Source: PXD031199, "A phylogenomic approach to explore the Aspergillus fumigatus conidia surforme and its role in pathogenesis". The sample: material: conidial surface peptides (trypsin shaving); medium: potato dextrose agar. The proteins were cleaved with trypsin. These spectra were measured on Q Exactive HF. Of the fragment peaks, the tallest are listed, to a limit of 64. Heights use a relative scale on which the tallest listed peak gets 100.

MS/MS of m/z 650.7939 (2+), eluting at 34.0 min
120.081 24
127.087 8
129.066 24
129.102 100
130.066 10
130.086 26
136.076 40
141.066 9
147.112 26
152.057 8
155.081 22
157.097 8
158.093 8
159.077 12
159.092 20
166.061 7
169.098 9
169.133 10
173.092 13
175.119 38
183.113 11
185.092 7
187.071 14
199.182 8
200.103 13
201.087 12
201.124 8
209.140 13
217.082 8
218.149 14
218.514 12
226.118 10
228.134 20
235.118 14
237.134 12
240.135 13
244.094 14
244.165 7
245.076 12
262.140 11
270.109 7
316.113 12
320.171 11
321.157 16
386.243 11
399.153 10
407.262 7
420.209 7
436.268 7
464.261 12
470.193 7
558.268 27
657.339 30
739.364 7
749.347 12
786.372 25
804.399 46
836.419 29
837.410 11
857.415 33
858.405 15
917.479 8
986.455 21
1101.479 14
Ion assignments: b2 = 129.066; Imm-Y = 136.076; y1-17 = 158.093; y1 = 175.119; b3 = 200.103; internal GAD = 244.094; internal ADE = 316.113; y2-18 = 320.171; y2-17 = 321.157; y7-18^2+ = 420.209; y4 = 558.268; y5 = 657.339; y6 = 786.372; y7 = 857.415; y8 = 986.455; y9 = 1101.479
Candidate: AGADEAEVGYYR
Conf.: confident, 99%
PTMs: none
Molecular formula: C56H81N15O21
Calculated mass: 1299.5731 Da
Matched intensity: 32%
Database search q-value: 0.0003
Neutral mass: 1299.573 Da
Order not shown by the fragments: A1-G2, G9-Y11